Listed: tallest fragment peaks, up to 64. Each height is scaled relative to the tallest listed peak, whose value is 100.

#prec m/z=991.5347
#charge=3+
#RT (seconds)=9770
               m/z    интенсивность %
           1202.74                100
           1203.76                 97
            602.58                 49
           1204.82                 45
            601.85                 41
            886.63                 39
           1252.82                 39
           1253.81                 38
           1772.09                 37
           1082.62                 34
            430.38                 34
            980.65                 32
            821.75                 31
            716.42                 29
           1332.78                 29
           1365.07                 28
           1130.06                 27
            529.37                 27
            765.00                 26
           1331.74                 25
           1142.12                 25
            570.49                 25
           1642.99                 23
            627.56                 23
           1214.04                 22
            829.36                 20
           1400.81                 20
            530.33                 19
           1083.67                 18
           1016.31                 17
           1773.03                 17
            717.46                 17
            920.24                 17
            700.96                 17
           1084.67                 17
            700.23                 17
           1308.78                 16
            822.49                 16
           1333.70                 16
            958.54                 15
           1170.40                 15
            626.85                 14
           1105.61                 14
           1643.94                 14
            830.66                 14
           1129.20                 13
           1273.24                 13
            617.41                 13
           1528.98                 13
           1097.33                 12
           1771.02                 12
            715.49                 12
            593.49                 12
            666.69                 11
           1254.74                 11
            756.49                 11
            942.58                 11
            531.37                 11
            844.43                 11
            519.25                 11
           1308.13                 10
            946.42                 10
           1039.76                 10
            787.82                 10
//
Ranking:
1) (tmt)-TVVWNGPVGIFEIEPFNQGTQAIAR (prob. 99%)
Calculated mass: 2971.5759 Da | Precursor error: +2.1 ppm | Matched intensity: 44% | Protein's organism: Paratrimastix pyriformis | Neutral mass: 2971.582 Da | Stretches of unproven order: T1-V3, N5-G6, P7-V8, G9-I10, G19-R25
Annotation: 1202.74 y_11, 601.85 y_11^2, 886.63 b_6, 1252.82 b_10, 1253.81 b_10 M+1, 1082.62 b_8, 430.38 y_4 or b_2, 821.75 b_13^2, 716.42 y_7, 1130.06 y_21^2, 529.37 b_3, 765.00 b_12^2, 1331.74 y_12, 1083.67 b_8 M+1, 717.46 y_7 M+1, 958.54 y_9, 1105.61 y_10, 1129.20 b_18^2, 1528.98 b_12, 1771.02 b_14, 715.49 b_4, 666.69 y_12^2, 844.43 y_8, 946.42 y_17^2, 787.82 y_14^2

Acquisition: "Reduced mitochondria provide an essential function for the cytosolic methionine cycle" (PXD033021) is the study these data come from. The sample is from Paratrimastix pyriformis. Recorded for this sample: material: cells; tmt channels: differential centrifugation subcellular fractions (LOPIT). The protease used was trypsin. Measured on Orbitrap Fusion (CID). MS2 resolution: low (0.5 m/z tolerance).